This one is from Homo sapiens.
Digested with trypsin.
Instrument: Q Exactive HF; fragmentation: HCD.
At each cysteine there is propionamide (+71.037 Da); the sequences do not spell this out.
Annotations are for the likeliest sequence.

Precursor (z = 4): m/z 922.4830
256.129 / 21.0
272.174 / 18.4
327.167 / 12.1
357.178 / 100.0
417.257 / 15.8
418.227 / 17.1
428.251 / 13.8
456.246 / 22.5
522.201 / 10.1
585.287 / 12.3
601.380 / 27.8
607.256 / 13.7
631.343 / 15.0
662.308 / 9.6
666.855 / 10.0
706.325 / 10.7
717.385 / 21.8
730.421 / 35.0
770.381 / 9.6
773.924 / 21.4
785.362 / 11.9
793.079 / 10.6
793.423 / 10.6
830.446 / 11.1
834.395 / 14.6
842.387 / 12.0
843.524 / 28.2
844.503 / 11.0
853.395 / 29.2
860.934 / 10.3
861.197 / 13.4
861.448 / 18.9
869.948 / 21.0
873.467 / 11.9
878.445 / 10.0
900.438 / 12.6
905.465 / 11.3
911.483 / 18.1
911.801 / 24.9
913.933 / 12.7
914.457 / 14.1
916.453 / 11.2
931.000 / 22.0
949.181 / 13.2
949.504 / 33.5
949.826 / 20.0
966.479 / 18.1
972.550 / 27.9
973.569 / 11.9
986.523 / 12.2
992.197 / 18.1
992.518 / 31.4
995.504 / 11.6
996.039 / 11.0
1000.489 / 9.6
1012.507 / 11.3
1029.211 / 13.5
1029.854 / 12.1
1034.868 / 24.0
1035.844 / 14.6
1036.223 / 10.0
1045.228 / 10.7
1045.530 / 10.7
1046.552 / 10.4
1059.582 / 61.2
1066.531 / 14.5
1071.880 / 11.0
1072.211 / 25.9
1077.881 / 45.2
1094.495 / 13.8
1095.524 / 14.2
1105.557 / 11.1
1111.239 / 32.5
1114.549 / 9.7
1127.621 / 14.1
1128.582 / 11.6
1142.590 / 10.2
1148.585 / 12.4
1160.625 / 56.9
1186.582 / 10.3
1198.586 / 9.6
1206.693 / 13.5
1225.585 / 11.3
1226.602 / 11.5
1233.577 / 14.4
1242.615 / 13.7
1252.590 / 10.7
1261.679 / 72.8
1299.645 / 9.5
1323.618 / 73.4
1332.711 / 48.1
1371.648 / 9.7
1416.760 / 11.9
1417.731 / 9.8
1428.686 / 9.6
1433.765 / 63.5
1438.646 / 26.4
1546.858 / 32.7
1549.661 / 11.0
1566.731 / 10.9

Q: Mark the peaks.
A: y_3 at 417.26 | y_5 at 601.38 | y_6 at 730.42 | y_8 at 972.55 | y_9 at 1059.58 | y_10 at 1160.63 | y_11 at 1261.68 | y_11^2 at 631.34 | y_12 at 1332.71 | y_12^2 at 666.86 | y_13 at 1433.77 | y_13^2 at 717.39 | y_14 at 1546.86 | y_14^2 at 773.92 | y_18^2 at 931.00 | y_23^3 at 830.45 | y_24^3 at 873.47 | y_25^3 at 911.48 | y_26^3 at 949.18 | y_27^3 at 992.20 | y_28^3 at 1034.87 | y_29^3 at 1077.88 | b_3 at 357.18 | b_4 at 456.25 | b_5 at 585.29 | b_7 at 842.39 | b_15^2 at 913.93 | y_13-NH3 at 1416.76 | y_19-H2O^2 at 986.52 | a_4 at 428.25

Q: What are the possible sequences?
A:
- LDQVEQELNELRETEGGTVLTATTSELEAINKR - 90%